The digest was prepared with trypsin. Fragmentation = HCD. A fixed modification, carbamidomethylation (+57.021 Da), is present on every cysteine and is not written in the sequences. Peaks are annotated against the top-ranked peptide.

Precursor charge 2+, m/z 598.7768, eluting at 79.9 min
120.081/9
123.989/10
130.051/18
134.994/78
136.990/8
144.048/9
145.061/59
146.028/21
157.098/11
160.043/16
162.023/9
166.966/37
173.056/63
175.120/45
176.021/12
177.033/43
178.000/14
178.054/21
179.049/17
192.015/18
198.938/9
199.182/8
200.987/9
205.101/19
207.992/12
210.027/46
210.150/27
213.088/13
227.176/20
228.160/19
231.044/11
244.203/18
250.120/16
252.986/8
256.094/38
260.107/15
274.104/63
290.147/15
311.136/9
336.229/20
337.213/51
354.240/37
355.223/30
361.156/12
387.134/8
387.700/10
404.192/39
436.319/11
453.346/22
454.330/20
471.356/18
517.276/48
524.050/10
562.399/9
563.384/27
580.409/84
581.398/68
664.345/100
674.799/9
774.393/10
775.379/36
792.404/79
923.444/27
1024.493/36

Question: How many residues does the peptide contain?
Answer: 9 residues long.

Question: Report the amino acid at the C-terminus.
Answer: Arginine (R).

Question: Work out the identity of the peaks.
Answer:
175.120	y1
290.147	y2
404.192	y3
517.276	y4
664.345	y5
792.404	y6
923.444	y7
1024.493	y8
173.056	b1
274.104	b2
774.393	y6-H2O
775.379	y6-NH3
387.700	y6-H2O++
256.094	b2-H2O
387.134	b3-H2O
145.061	a1
260.107	int MQ
361.156	int TMQ
120.081	imm(F)

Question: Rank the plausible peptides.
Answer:
- [Carbamyl]-ETMQFLNDR (firm)

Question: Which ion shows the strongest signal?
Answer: m/z 664.345: y5, the last 5 residues (FLNDR), charge 1+.

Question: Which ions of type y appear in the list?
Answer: y1, y2, y3, y4, y5, y6, y7 and y8.

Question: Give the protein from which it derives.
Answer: Keratin, type I cuticular Ha1 (KRT31, Q15323), residues 58 to 66 (shared; other genes: 7).

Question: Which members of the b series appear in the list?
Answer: b1 and b2.